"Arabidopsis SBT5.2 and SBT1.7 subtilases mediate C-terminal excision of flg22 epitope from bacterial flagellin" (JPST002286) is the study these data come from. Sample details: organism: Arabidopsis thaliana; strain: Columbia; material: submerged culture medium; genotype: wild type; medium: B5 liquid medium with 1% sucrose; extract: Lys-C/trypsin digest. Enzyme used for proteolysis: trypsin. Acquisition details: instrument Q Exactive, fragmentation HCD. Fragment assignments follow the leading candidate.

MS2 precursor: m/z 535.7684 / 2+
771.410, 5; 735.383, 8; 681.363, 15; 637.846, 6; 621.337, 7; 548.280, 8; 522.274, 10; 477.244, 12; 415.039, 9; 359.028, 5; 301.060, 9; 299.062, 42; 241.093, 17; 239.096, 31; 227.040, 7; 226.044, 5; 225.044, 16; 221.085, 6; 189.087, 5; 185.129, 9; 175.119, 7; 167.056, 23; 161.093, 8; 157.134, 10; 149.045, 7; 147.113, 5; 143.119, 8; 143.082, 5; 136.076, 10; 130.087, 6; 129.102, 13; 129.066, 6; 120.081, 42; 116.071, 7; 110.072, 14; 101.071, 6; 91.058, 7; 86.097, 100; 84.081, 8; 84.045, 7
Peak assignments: 84.045 imm E-H2O, 120.081 imm F, 161.093 a_2, 175.119 y_1, 189.087 b_2, 522.274 y_4, 621.337 y_5, 735.383 y_6
Best match: STFNVEFAR
Match probability: 99%
Modified residues: none; Elemental formula: C48H71N13O15; Intensity explained: 18%; Measured neutral mass: 1069.522 Da; Order not shown by the fragments: S1-T2, E6-A8